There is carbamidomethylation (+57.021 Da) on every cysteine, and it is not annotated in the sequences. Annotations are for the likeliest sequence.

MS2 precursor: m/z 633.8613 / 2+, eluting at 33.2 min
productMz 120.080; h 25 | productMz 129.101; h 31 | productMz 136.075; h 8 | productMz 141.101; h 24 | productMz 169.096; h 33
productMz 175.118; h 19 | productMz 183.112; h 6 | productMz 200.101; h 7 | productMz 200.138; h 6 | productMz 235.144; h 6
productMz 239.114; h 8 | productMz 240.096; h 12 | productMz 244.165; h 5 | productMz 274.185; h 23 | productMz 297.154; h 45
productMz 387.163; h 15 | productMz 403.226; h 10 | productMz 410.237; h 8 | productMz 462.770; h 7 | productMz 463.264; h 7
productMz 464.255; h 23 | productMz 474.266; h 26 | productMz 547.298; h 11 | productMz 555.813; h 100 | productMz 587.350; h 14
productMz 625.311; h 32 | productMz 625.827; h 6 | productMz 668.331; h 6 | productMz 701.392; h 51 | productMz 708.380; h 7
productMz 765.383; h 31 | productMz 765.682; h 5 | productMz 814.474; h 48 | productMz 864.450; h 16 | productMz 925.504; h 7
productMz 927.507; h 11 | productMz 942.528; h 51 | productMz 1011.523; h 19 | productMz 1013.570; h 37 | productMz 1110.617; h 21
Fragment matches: y(1) (175.12), y(2) (274.19), y(3) (403.23), y(4) (474.27), y(5) (587.35), y(6) (701.39), y(7) (814.47), y(8) (942.53), y(9) (1013.57), y(10) (1110.62), y(10)^2 (555.81), y(8)-17 (925.50), y(8)-18^2 (462.77), y(8)-17^2 (463.26), y(10)-17^2 (547.30), a(2) (129.10), PA-28 internal (141.10), PA internal (169.10), AQ internal (200.10), PAQ internal (297.15), PAQI internal (410.24)
Proposed sequence: GVPAQINIAEVR (prob. 99%)
Elemental formula: C55H95N17O17
Monoisotopic mass: 1265.7092 Da
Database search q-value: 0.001
Cleavage: one end was not made by the enzyme

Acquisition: Digest: trypsin. Fragmentation: HCD; instrument: Orbitrap Exploris 480.